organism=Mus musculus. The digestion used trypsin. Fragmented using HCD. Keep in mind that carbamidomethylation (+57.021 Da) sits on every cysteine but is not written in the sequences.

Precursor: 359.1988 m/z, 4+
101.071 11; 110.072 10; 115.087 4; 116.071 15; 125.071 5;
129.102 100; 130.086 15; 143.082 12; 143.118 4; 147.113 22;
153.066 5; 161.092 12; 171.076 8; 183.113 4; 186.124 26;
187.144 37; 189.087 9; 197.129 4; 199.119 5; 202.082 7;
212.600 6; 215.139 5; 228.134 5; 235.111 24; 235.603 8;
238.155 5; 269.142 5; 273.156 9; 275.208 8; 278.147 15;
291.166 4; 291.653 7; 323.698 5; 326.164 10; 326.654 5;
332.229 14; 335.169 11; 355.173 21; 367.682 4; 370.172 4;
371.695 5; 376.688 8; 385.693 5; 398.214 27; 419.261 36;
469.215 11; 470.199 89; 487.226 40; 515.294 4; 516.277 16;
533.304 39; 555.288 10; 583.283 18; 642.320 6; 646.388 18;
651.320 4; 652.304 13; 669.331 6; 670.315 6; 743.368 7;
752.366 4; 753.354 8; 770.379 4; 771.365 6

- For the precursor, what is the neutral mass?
  Mass (neutral) 1432.766 Da, computed as (m/z − 1.00728) × 4.

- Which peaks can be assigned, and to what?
  101.071 = a1 | 129.102 = y1-H2O | 130.086 = y1-NH3 | 147.113 = y1 | 161.092 = internal ST-CO | 171.076 = internal ST-H2O | 186.124 = internal GK | 187.144 = internal TL-CO | 189.087 = internal ST | 197.129 = internal TL-H2O | 202.082 = internal NS | 215.139 = internal TL | 228.134 = internal LN | 235.111 = b4-H2O²⁺ | 235.603 = b4-NH3²⁺ | 273.156 = internal SGK | 275.208 = y2 | 291.653 = b5-H2O²⁺ | 323.698 = y6²⁺ | 332.229 = y3 | 335.169 = b6-H2O²⁺ | 355.173 = b3-NH3 | 385.693 = b7-H2O²⁺ | 419.261 = y4 | 469.215 = b4-H2O | 470.199 = b4-NH3 | 487.226 = b4 | 515.294 = y5-H2O | 516.277 = y5-NH3 | 533.304 = y5 | 583.283 = b5-NH3 | 646.388 = y6 | 669.331 = b6-H2O | 670.315 = b6-NH3 | 770.379 = b7-H2O | 771.365 = b7-NH3

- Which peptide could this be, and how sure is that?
  QSRDISTLNSGKK
Reliability: 99%

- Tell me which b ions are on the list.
  b4.